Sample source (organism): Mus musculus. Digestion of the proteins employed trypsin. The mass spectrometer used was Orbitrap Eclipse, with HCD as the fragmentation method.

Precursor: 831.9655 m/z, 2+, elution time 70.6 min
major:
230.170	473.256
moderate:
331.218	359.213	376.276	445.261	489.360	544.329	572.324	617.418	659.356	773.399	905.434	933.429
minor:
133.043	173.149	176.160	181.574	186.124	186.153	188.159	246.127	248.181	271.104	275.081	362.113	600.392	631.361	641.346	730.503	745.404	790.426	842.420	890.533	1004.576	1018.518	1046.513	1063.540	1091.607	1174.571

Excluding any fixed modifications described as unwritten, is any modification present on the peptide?
Yes, as follows: a TMT 6/10/11-plex tag on the N-terminus, carbamidomethylation on C6 and a TMT 6/10/11-plex tag on K10.

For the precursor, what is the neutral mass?
A neutral mass of 1661.916 Da follows from (m/z − 1.00728) × 2.

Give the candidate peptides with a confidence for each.
(tmt)-ENVSNC(cam)IQLK(tmt)
Confidence: 99%

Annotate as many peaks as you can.
y1 +K(tmt) (376.276); y2 +L (489.360); y3 +Q (617.418); y4 +I (730.503); y5 +C(cam) (890.533); y6 +N (1004.576); y7 +S (1091.607); b1 +(tmt)-E (359.213); b2 +N (473.256); b3 +V (572.324); b4 +S (659.356); b5 +N (773.399); b6 +C(cam) (933.429); b7 +I (1046.513); b8 +Q (1174.571); y3-NH3 (600.392); b4-H2O (641.346); a1 (331.218); a2 (445.261); a3 (544.329); a4 (631.361); a5 (745.404); a6 (905.434); a7 (1018.518); int(NC(cam)) (275.081); int(SNC(cam)) (362.113); imm. C(cam) (133.043); whole tag (230.170)

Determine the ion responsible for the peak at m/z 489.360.
Peak m/z 489.360 -> y2: the last 2 residues (LK), charge 1+.

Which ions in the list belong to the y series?
y1, y2, y3, y4, y5, y6 and y7.

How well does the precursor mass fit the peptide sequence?
Calculated m/z: 831.9661; error: -0.7 ppm.

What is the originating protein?
Malignant T-cell-amplified sequence 1 (Mcts1, Q9DB27), residues 9 to 18.